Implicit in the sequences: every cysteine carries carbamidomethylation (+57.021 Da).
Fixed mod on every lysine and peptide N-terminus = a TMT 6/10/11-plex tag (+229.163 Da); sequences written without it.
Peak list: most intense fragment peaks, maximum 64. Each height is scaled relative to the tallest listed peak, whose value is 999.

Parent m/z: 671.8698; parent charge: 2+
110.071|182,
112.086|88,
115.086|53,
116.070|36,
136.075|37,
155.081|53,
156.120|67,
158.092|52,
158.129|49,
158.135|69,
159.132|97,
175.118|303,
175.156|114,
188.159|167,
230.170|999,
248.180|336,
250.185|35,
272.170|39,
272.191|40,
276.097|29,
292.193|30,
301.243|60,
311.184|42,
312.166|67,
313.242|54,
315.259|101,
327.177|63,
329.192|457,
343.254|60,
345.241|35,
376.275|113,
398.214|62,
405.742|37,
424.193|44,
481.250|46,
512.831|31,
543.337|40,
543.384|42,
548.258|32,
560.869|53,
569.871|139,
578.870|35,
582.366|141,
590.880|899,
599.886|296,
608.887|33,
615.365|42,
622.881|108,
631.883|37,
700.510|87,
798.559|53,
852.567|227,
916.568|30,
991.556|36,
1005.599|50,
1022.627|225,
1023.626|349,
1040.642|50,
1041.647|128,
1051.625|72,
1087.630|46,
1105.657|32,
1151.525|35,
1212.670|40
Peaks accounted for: y1 (175.118); y3 (329.192); b1 (343.254); b2 (700.510); y1-NH3 (158.092); y3-H2O (311.184); y3-NH3 (312.166); y4-H3PO4 (398.214); b4-H3PO4 (916.568); a1 (315.259); prec-H3PO4++ (622.881); Imm-R-NH3 (112.086); whole tag (230.170)
Sequences that fit:
1. LKM[Oxidation]S[Phospho]PGR: high
PTMs: oxidation on M3 and phosphorylation on S4; Theoretical neutral mass: 1341.7246 Da; Mass error: +0.4 ppm; Bond coverage: 4 of 6; Taxon: Homo sapiens

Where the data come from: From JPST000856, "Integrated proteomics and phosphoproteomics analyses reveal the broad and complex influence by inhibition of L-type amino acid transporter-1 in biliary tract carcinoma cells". Sample origin: Homo sapiens. Proteolysis was carried out with trypsin. MS/MS acquired on Q Exactive.